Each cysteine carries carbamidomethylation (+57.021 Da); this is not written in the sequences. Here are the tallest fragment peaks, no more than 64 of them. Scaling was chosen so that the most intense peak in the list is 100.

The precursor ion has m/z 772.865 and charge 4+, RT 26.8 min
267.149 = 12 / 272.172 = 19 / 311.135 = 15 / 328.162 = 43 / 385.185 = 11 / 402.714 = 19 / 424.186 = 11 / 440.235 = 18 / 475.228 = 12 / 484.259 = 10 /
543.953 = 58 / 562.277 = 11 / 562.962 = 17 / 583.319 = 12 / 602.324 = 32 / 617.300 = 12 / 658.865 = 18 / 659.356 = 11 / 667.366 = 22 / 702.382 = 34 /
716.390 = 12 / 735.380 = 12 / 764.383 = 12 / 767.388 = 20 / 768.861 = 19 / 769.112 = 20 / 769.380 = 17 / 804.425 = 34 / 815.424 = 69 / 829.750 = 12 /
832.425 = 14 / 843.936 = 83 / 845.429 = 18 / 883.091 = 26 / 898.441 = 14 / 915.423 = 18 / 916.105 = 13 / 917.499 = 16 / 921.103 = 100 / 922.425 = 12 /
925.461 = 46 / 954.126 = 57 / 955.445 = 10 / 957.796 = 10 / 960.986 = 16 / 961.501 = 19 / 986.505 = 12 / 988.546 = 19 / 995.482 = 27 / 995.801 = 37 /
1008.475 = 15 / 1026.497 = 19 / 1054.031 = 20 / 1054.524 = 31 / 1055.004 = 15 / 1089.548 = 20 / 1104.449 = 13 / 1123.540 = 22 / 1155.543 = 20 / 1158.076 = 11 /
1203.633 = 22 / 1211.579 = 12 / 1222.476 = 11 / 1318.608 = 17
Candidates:
1. NNVNCTAHAGEAYGPESISQAIHNLGAHR, probability 0.99
Matched intensity: 61%
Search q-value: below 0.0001
Stretches of unproven order: T6-A7, G10-E11, P15-E16, S19-Q20, N24-L25, G26-R29
Peaks accounted for: b3-NH3+ at 311.135, b3+ at 328.162, y7++ at 402.714, b4-H2O+ at 424.186, y4+ at 440.235, y15+++ at 543.953, y16+++ at 562.962, y11++ at 602.324, y12++ at 658.865, y6+ at 667.366, y13++ at 702.382, y7+ at 804.425, y15++ at 815.424, y24+++ at 829.750, y16++ at 843.936, y25+++ at 883.091, y8+ at 917.499, y26+++ at 921.103, y17++ at 925.461, y27+++ at 954.126, y18++ at 960.986, y9+ at 988.546, y20++ at 1054.031, y20++ isotope at 1054.524, y21++ at 1089.548, y22++ at 1158.076, y11+ at 1203.633, b12-NH3+ at 1222.476

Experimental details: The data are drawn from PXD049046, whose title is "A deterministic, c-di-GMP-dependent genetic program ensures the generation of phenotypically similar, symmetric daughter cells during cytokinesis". The sample originates from Myxococcus xanthus. Experimental condition: material: cells; treatment: biotin 100 µM and cephalexin 35 µg/ml; time: 4 h; medium: 1% CTT liquid medium; extract: streptavidin enrichment of biotinylated proteins, on-bead tryptic digest. The enzyme used for digestion was trypsin. Mass spectrometer Orbitrap Exploris 480, fragmentation HCD.